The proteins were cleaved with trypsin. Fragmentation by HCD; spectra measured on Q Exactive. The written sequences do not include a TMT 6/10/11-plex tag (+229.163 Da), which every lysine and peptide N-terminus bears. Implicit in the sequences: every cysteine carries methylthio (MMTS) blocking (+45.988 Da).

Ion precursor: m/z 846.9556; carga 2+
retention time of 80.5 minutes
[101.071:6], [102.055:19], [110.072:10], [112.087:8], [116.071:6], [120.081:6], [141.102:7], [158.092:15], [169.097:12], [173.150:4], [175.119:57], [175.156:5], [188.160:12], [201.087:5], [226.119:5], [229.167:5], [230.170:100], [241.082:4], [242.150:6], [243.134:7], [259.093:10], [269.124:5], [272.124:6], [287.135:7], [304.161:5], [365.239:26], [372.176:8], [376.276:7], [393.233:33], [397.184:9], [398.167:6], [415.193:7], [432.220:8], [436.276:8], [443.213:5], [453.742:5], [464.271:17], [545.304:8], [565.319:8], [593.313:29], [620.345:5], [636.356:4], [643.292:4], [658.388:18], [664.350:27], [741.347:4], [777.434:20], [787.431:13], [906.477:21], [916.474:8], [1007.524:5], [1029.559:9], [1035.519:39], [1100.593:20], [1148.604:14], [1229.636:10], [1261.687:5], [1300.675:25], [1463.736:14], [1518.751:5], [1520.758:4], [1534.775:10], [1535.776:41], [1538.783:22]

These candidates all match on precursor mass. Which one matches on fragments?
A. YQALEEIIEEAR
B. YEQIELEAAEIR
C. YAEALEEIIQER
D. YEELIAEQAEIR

Candidate C. Matched b and y ions stand at 3 for A, 3 for B, 20 for C and 3 for D.

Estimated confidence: 99%
Peak identities: 101.071 -> Q immonium; 102.055 -> E immonium; 112.087 -> R-NH3 immonium; 158.092 -> y1-NH3; 175.119 -> y1; 201.087 -> internal AE; 230.170 -> tag ion; 241.082 -> internal EE-H2O; 242.150 -> internal IQ; 243.134 -> internal LE; 259.093 -> internal EE; 272.124 -> internal AEA; 287.135 -> y2-NH3; 304.161 -> y2; 365.239 -> a1; 372.176 -> internal LEE; 393.233 -> b1; 415.193 -> y3-NH3; 432.220 -> y3; 436.276 -> a2; 443.213 -> internal EALE; 464.271 -> b2; 545.304 -> y4; 565.319 -> a3; 593.313 -> b3; 636.356 -> a4; 658.388 -> y5; 664.350 -> b4; 777.434 -> b5; 787.431 -> y6; 906.477 -> b6; 916.474 -> y7; 1007.524 -> a7; 1029.559 -> y8; 1035.519 -> b7; 1100.593 -> y9; 1148.604 -> b8; 1229.636 -> y10; 1261.687 -> b9; 1300.675 -> y11